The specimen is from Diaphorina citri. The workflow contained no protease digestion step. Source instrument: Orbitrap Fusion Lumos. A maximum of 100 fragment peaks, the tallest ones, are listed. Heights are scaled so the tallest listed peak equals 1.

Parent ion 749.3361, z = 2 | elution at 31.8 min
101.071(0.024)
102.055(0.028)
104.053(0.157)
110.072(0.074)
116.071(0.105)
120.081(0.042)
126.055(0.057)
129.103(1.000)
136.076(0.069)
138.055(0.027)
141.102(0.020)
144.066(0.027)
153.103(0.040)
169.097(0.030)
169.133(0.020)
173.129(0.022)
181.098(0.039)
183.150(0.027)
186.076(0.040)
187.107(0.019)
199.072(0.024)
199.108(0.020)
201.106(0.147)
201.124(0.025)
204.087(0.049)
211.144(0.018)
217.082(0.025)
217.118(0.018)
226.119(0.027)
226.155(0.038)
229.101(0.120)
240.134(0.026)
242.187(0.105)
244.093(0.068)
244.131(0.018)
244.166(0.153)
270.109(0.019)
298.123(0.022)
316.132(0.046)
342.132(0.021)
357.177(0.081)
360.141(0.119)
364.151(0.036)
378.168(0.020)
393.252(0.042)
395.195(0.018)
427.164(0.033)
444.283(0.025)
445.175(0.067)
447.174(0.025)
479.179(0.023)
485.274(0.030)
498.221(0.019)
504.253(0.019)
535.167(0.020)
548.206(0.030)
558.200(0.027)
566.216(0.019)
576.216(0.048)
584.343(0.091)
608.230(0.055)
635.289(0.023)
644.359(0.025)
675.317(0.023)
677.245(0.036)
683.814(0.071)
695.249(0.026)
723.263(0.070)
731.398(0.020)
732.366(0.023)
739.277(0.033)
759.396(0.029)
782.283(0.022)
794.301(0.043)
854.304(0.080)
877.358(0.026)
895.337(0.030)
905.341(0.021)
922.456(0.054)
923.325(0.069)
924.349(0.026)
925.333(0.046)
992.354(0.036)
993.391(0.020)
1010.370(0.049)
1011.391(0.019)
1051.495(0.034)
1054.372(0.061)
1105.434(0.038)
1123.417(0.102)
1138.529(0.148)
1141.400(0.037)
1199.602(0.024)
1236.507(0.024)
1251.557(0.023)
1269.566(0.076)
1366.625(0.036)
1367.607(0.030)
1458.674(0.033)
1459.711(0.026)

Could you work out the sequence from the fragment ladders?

The 2+ precursor at m/z 749.3361 corresponds to a neutral mass of 1496.658 Da.

Beginning at water plus a proton (19.018), read the y ions from the C-terminus:
y1 116.071: +97.053 = P
y2 244.166: +128.095 = K
y4 444.283: +200.117 = tentatively L/I + S, or T + V, order unknown
y6 644.359: +200.076 = tentatively A + E, or C + P, order unknown
y7 759.396: +115.037 = D
y8 922.456: +163.060 = Y
y9 1051.495: +129.039 = E
y10 1138.529: +87.034 = S
y11 1269.566: +131.037 = M
y12 1366.625: +97.059 = P
From the final y ion to the full peptide (MH+): 131.04 = M

b series from the N-terminal end, starting value H+ (1.007):
b2 229.101: +228.094 = tentatively D + L/I, or E + V, or M + P, or N + N, order unknown
b3 360.141: +131.040 = M
b4 447.174: +87.033 = S
b5 576.216: +129.042 = E
b6 739.277: +163.061 = Y
b7 854.304: +115.027 = D
b8 925.333: +71.029 = A
b9 1054.372: +129.039 = E
b10 1141.400: +87.028 = S
From the last b ion to the whole peptide (MH+, less water): 338.25 = a stretch of undetermined residues

Across the two ladders, b 1141.400 to the complement of y 244.166: 113.11 = L/I

The spectrum matches MPMSEYDAESLKP, whose calculated mass is 1496.653 Da. The masses do not tell L from I, so that choice is not read from the ladders.

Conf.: firm
Annotation: {"E immonium": 102.055, "M immonium": 104.053, "y1+": 116.071, "Y immonium": 136.076, "a2+": 201.106, "y2-H2O+": 226.155, "b2+": 229.101, "y2+": 244.166, "int PMS-H2O": 298.123, "int PMS": 316.132, "b3-H2O+": 342.132, "b3+": 360.141, "y4+": 444.283, "int PMSE": 445.175, "b4+": 447.174, "int EYDA": 479.179, "b5-H2O+": 558.200, "b5+": 576.216, "y11++": 635.289, "y6+": 644.359, "y12++": 683.814, "int PMSEYD": 723.263, "b6+": 739.277, "y7+": 759.396, "b7+": 854.304, "y8+": 922.456, "b8+": 925.333, "y9+": 1051.495, "b9+": 1054.372, "b10-H2O+": 1123.417, "y10+": 1138.529, "b10+": 1141.400, "b11-H2O+": 1236.507, "y11-H2O+": 1251.557, "y11+": 1269.566, "y12+": 1366.625}